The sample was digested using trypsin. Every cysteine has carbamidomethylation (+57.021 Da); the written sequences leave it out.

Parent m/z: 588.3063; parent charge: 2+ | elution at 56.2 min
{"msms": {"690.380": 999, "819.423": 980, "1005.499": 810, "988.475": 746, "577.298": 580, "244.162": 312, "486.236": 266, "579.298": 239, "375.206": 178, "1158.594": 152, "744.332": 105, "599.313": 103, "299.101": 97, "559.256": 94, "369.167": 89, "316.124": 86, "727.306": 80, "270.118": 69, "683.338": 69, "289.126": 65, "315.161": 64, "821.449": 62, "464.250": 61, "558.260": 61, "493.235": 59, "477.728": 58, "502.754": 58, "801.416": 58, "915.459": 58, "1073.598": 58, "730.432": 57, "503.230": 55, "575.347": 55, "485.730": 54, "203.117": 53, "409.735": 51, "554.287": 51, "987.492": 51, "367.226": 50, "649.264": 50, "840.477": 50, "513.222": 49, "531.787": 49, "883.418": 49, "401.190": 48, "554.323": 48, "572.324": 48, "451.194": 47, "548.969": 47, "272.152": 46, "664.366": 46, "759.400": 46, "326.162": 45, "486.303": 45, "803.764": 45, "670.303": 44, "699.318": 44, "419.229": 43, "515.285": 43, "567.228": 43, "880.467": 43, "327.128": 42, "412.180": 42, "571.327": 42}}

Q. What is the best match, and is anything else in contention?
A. GLWEITTMPK
Confidence: 99%

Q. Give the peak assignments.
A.
- y6, 690.380
- y7, 819.423
- y8, 1005.499
- y8-NH3, 988.475
- y5, 577.298
- y2, 244.162
- b4, 486.236
- precursor-H2O 2+, 579.298
- y3, 375.206
- b5, 599.313
- b7, 801.416
- y8-H2O, 987.492

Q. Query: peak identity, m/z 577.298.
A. m/z 577.298 is assigned as y5, that is, the last 5 residues (TTMPK), charge 1+.